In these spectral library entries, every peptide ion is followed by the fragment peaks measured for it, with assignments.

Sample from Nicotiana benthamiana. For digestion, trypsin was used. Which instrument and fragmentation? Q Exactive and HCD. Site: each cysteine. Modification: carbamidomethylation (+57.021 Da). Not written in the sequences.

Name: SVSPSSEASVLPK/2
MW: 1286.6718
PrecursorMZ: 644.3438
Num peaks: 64
157.097 29 SP-CO internal
158.092 13
159.091 11
159.113 100 a2
169.060 9
171.112 12
175.119 18
178.064 8
185.092 36 SP internal
186.087 41
187.107 67 b2
197.128 8
200.139 14
215.139 10
226.155 11 y2-H2O
228.134 12
242.150 19
243.133 9
244.165 68 y2
262.150 10
272.124 12 SPS internal
274.139 23 b3
279.169 24
357.250 19 y3
401.168 8 PSSE internal
464.246 9
507.776 73 y10 2+
542.287 11 y11-H2O 2+
543.349 9 y5
551.293 25 y11 2+
559.235 8 PSSEAS internal
560.274 10
572.262 10
579.274 19
614.386 21 y6
640.289 10
658.302 9
665.301 19
671.326 9
672.337 22
678.344 11
714.366 9
727.326 10 b8-H2O
736.341 22
743.430 18 y7
771.382 15
800.369 14
801.368 20
806.395 14
830.462 38 y8
849.426 14
886.467 14
917.495 60 y9
932.415 13
934.457 12
950.472 22
980.476 8
988.432 19
989.434 42
1014.546 64 y10
1047.529 8
1101.574 45 y11
1102.562 32
1103.545 16
Estimated confidence: very high, 99%

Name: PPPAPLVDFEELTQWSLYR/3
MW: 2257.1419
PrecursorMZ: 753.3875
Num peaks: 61
159.091 41 imm. W
175.118 53 y1
185.165 30 LV-CO internal
187.144 16 LT-CO internal
193.097 13
197.128 20 LT-H2O internal
199.069 15
201.124 20 SL internal
213.160 21 LV internal
215.138 20 LT internal
217.082 17
221.190 19
230.113 18 TQ internal
235.108 21
245.076 24
259.093 24 EE internal
274.187 37
277.116 13 FE internal
337.191 14
338.182 32 y2
363.202 30 b4
405.624 15
413.206 14
417.719 17 y6-H2O 2+
444.292 16
445.300 19
451.265 21 y3
538.302 55 y4
557.748 16
573.337 23 b6
616.340 38
632.291 18
672.411 51 b7
675.201 16
724.376 85 y5
731.375 53
787.433 73 b8
830.435 36
831.431 40
852.440 47 y6
853.428 24
872.430 18
934.490 15 b9
943.511 29
945.481 16
953.476 100 y7
992.553 22
999.448 24
1027.462 19
1042.577 40
1057.610 19
1063.547 43 b10
1066.563 31 y8
1067.582 23
1104.134 15
1148.630 22
1192.596 56 b11
1193.583 50
1195.593 28 y9
1306.616 17
1324.675 17 y10
Estimated confidence: very high, 99%

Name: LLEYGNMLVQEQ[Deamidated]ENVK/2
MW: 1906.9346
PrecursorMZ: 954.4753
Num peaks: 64
155.081 8
175.118 13
186.123 10 NV-CO internal
197.128 8
199.180 96 a2
200.139 11 VQ-CO internal
214.118 9 NV internal
227.175 83 b2
228.134 12 VQ internal
243.133 16 LE internal
246.180 10 y2
265.118 13
335.134 10 YGN internal
355.138 12
356.217 46 b3
360.225 15 y3
446.165 9
485.280 9
489.266 23 y4
577.208 15
586.331 42
618.309 24 y5
673.315 14 b6-NH3
691.278 8
702.326 14
712.290 9
714.386 17
715.381 10
729.325 13
747.350 36 y6
776.381 9
777.363 8
804.361 20 b7-NH3
813.456 16
821.387 13 b7
857.399 19 y7-H2O
858.384 38 y7-NH3
875.408 84 y7
917.451 8 b8-NH3
923.457 11
935.437 9
944.937 8
945.424 8
974.474 100 y8
1042.495 8
1087.560 80 y9
1102.528 10
1169.036 10
1169.555 11
1186.126 9
1198.640 12
1204.565 13
1218.610 33 y10
1225.563 9
1315.602 9 y11-NH3
1327.690 17
1329.679 12
1332.646 32 y11
1372.636 9 y12-NH3
1389.661 84 y12
1426.758 12
1552.732 63 y13
1664.752 9 y14-NH3
1681.775 29 y14
Estimated confidence: very high, 99%

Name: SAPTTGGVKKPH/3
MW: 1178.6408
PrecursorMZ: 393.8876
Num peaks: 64
156.077 25 y1
157.097 2 GV internal
159.077 34 b2
171.113 26 PT-CO internal
175.108 6 TT-CO internal
181.097 8 PT-H2O internal
185.092 3 TT-H2O internal
199.108 15 PT internal
203.103 5 TT internal
216.098 4 TGG internal
228.171 2 VK internal
235.119 14 y2-H2O
253.130 33 y2
255.163 3 y4 2+
257.198 7 KK internal
282.145 9
287.172 5
315.163 5
329.191 3
333.209 5 y6 2+
335.194 7
341.198 100 y10 3+
361.719 16 y7 2+
378.177 3
381.225 14 y3
385.232 3
396.188 4
398.202 2
403.238 12 y8-H2O 2+
412.244 43 y8 2+
414.195 5
416.214 3
431.749 4
436.244 5
442.764 8
444.755 3
453.763 11 y9-H2O 2+
458.755 3
462.767 74 y9 2+
467.761 13
470.309 9
485.273 6
493.283 3
502.288 8 y10-H2O 2+
509.320 14 y4
511.294 61 y10 2+
513.268 5 PTTGGV internal
553.346 2
571.358 11
608.390 3 y5
641.363 4
654.393 3
665.411 7 y6
668.416 3
672.405 8
686.417 5
722.432 22 y7
751.443 3
769.458 11
787.467 7
823.480 23 y8
866.510 2
884.525 4
924.528 12 y9
Estimated confidence: very high, 99%